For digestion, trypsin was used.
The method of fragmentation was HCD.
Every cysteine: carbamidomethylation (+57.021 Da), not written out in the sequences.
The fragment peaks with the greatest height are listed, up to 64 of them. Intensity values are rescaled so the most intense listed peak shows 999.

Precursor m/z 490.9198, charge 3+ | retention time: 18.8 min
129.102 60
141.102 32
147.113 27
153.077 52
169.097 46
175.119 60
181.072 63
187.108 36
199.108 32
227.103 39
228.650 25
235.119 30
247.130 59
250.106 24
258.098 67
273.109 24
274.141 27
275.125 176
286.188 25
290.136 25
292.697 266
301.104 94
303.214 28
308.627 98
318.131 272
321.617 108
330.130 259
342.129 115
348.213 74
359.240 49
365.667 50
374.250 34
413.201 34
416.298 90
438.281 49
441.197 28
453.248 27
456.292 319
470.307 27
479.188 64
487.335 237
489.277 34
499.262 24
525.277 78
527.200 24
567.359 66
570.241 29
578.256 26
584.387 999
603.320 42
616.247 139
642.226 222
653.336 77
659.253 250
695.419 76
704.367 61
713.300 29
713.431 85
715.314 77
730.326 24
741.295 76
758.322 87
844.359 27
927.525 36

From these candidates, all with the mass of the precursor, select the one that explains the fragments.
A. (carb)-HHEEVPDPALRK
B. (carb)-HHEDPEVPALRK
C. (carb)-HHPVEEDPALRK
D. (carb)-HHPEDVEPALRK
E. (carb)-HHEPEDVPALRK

Option D: (carb)-HHPEDVEPALRK. b and y ion matches: 8 for A, 10 for B, 8 for C, 13 for D and 9 for E.

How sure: 99%
Identified fragments: y1-H2O at 129.102; int(PA-CO) at 141.102; y1 at 147.113; a1 at 153.077; int(PA) at 169.097; b1 at 181.072; int(PE-CO) at 199.108; int(PE) at 227.103; int(HP) at 235.119; y2-NH3 at 286.188; a2 at 290.136; y5++ at 292.697; y2 at 303.214; b2 at 318.131; b5++ at 330.130; int(PED) at 342.129; y6-H2O++ at 348.213; y3 at 416.298; int(PALR) at 438.281; int(PEDV) at 441.197; y4-NH3 at 470.307; int(HPED) at 479.188; y4 at 487.335; y5-NH3 at 567.359; int(PEDVE) at 570.241; y5 at 584.387; b5 at 659.253; y6-H2O at 695.419; y6 at 713.431; a6 at 730.326; b6 at 758.322; y8 at 927.525